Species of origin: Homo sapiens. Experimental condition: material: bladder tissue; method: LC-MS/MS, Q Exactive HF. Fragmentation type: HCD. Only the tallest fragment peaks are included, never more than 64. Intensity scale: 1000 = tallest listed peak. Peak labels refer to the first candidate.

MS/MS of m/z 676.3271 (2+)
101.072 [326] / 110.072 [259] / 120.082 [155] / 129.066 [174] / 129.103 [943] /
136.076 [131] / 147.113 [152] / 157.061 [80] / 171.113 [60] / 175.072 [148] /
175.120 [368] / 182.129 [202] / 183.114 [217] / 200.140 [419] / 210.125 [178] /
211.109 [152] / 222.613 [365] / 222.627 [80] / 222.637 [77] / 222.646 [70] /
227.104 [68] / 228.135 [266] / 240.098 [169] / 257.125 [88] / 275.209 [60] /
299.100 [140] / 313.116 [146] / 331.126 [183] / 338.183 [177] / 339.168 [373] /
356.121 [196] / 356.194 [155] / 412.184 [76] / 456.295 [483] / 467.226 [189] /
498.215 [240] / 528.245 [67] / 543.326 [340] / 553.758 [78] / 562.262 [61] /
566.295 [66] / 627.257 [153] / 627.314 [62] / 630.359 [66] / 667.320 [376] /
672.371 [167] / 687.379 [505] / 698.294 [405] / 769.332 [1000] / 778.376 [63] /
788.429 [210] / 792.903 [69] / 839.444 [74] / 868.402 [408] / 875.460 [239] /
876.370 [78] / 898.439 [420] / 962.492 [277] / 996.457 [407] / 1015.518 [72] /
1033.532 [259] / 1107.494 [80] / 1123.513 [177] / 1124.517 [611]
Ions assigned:
769.332 → y6
1124.517 → y9
200.140 → a2
868.402 → y7
996.457 → y8
698.294 → y5
667.320 → precursor-H2O++
339.168 → b3-NH3
175.120 → y1
101.072 → a1
228.135 → b2
498.215 → y3
467.226 → b4-NH3
210.125 → b2-H2O
338.183 → b3-H2O
356.194 → b3
627.257 → y4
211.109 → b2-NH3
136.076 → Imm-Y
257.125 → internal QQ
1107.494 → y9-NH3
553.758 → y9-H2O++
566.295 → b5-NH3
171.113 → internal VA
Putative IDs:
1. QVQQVAAEYC[Carbamidomethyl]R | 99%
Precursor error: +3.4 ppm
Matched intensity: 47%
Bonds covered: 8 of 10
Species: Homo sapiens
Another precursor seems to contribute: SSSSVSSQGSVASSTGSPASIR (3+), giving b2 175.072, y5 543.326, y6 630.359, y7 687.379, y8 788.429, y9 875.460, y10 962.492, y11 1033.532